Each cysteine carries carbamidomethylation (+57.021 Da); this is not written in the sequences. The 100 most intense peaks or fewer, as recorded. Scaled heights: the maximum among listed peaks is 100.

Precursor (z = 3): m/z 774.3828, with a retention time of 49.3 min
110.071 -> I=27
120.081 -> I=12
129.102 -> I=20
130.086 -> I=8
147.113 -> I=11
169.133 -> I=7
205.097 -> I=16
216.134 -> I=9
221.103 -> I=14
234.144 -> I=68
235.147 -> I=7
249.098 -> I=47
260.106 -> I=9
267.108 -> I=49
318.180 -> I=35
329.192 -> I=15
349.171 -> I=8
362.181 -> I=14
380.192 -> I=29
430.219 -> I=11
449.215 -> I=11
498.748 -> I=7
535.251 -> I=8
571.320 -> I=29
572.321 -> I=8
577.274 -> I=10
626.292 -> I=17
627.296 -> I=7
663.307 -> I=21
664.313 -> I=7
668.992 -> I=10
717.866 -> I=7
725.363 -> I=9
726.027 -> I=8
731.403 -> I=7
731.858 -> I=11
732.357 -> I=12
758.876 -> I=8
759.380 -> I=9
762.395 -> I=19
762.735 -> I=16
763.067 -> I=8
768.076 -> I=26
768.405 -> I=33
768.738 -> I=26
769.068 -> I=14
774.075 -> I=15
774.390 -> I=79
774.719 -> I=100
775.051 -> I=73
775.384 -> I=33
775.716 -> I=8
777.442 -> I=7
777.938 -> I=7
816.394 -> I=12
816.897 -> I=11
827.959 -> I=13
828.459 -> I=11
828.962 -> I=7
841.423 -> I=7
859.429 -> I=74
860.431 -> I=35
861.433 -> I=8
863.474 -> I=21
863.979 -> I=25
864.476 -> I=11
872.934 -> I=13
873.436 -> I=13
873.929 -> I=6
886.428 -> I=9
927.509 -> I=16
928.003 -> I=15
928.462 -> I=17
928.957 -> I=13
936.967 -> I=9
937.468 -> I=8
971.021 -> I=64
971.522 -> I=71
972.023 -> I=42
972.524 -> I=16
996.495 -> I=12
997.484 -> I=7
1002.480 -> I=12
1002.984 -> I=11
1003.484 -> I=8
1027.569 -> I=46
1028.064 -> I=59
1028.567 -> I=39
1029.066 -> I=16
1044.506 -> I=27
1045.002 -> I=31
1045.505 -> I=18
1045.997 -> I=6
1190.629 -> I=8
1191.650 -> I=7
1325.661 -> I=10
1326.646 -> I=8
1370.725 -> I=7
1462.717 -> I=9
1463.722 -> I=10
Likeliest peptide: FGLMQLDKQTYHPVGAWDSK [99%]
Precursor error: -1.9 ppm | Intensity explained: 38% | Cleavages seen: 14 of 19 | Source protein: Lysozyme g-like protein 2 (LYG2, Q86SG7) | Residues: 123-142 | Protein's organism: Homo sapiens
Fragment assignments: 110.071: imm(H) | 120.081: imm(F) | 129.102: y1-18 | 130.086: y1-17 | 147.113: y1 | 205.097: b2 | 216.134: y2-18 | 234.144: y2 | 235.147: y2 isotope | 260.106: MQ internal | 318.180: b3 | 349.171: y3 | 430.219: y8^2+ | 449.215: b4 | 498.748: y9^2+ | 535.251: y4 | 577.274: b5 | 626.292: PVGAWD internal | 627.296: PVGAWD internal isotope | 663.307: y6 | 664.313: y6 isotope | 725.363: y19^3+ | 731.858: b12^2+ | 732.357: b12^2+ isotope | 758.876: y13^2+ | 759.380: y13^2+ isotope | 816.394: y14^2+ | 816.897: y14^2+ isotope | 841.423: y8-18 | 859.429: y8 | 860.431: y8 isotope | 861.433: y8 2nd isotope | 872.934: y15^2+ | 873.436: y15^2+ isotope | 928.462: y16-17^2+ | 928.957: y16-17^2+ isotope | 936.967: y16^2+ | 937.468: y16^2+ isotope | 996.495: y9 | 1002.480: y17^2+ | 1002.984: y17^2+ isotope | 1003.484: y17^2+ 2nd isotope | 1044.506: b18^2+ | 1045.002: b18^2+ isotope | 1045.505: b18^2+ 2nd isotope | 1325.661: b11 | 1462.717: b12 | 1463.722: b12 isotope

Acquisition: The sample was taken from Homo sapiens. Digestion of the proteins employed trypsin. The method of fragmentation was HCD.